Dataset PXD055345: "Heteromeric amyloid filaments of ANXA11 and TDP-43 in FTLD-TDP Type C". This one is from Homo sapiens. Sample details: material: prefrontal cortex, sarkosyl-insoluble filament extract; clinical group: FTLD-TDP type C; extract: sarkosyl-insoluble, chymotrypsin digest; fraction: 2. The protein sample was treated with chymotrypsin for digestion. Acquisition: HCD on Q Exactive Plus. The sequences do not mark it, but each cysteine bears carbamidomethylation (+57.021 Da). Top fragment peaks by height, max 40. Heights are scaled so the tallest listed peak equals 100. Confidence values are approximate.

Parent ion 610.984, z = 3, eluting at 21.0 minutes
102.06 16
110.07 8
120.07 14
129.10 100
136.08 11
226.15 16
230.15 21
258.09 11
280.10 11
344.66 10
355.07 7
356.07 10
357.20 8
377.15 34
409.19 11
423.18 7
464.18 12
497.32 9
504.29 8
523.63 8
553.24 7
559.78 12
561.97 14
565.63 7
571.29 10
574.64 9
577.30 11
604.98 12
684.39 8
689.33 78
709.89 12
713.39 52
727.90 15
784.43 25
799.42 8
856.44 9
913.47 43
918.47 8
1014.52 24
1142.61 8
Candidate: IRQVTDAETKPKSPCT
Match probability: 0.99
Runners-up: none
PTMs: only the fixed ones; Molecular formula: C76H131N23O27S; Cleavages seen: 10 of 15; Organism: Homo sapiens; Measured neutral mass: 1829.930 Da; Residues the ladder does not order: I1-V4, T5-D6, P11-K12
Annotated peaks:
102.06 16 y1-H2O
110.07 8 ?
120.07 14 y1
129.10 100 ?
136.08 11 ?
226.15 16 internal KP
230.15 21 internal TK
258.09 11 internal PC
280.10 11 y2
344.66 10 ?
355.07 7 ?
356.07 10 ?
357.20 8 b6++
377.15 34 y3
409.19 11 ?
423.18 7 ?
464.18 12 y4
497.32 9 b4
504.29 8 ?
523.63 8 ?
553.24 7 ?
559.78 12 y10++
561.97 14 ?
565.63 7 ?
571.29 10 ?
574.64 9 ?
577.30 11 ?
604.98 12 parent-H2O+++
684.39 8 b12++
689.33 78 y6
709.89 12 ?
713.39 52 b6
727.90 15 b13++
784.43 25 b7
799.42 8 y7-H2O
856.44 9 b15++
913.47 43 b8
918.47 8 y8
1014.52 24 b9
1142.61 8 b10